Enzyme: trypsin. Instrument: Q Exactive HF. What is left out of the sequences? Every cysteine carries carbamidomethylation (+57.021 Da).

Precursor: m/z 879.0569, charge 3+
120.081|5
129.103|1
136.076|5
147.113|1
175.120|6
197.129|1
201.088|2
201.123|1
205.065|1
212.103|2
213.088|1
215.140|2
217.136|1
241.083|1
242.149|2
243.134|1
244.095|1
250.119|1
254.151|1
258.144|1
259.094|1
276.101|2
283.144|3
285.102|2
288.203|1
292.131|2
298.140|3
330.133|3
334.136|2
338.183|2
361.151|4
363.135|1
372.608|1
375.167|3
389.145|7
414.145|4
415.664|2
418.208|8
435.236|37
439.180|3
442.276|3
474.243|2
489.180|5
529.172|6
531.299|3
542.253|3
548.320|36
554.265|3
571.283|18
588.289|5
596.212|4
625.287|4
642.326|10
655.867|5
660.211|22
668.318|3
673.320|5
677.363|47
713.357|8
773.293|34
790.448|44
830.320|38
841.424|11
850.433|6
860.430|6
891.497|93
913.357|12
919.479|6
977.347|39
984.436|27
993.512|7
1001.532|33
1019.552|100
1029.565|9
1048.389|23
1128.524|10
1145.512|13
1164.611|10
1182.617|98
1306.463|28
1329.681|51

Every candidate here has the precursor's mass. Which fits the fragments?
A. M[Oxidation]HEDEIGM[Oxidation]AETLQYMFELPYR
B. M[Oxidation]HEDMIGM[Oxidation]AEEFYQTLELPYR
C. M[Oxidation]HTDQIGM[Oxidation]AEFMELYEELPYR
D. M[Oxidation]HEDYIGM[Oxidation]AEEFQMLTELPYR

B: M[Oxidation]HEDMIGM[Oxidation]AEEFYQTLELPYR. Matched b and y ions: 8 for A, 21 for B, 6 for C and 9 for D.

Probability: 99%
Annotation: {"y8": 1019.55, "y9": 1182.62, "y7": 891.50, "y10": 1329.68, "y5": 677.36, "y6": 790.45, "b8": 977.35, "b7": 830.32, "y3": 435.24, "y4": 548.32, "b6": 773.29, "y8-H2O": 1001.53, "b11": 1306.46, "b9": 1048.39, "b5": 660.21, "b8-CH4SO": 913.36, "y9-H2O": 1164.61, "y3-NH3": 418.21, "b4": 529.17, "y1": 175.12, "imm. F": 120.08, "imm. Y": 136.08, "b8^2": 489.18, "b5-CH4SO": 596.21, "b3": 414.15, "y4-NH3": 531.30, "int. AEE": 330.13, "b7^2": 415.66, "int. GM[Oxidation]A": 276.10, "int. YQ": 292.13, "b2": 285.10, "int. AE": 201.09, "int. TL": 215.14, "y2": 338.18, "int. EE-H2O": 241.08, "int. TL-H2O": 197.13, "int. GM[Oxidation]": 205.07, "int. EE": 259.09, "int. LE": 243.13}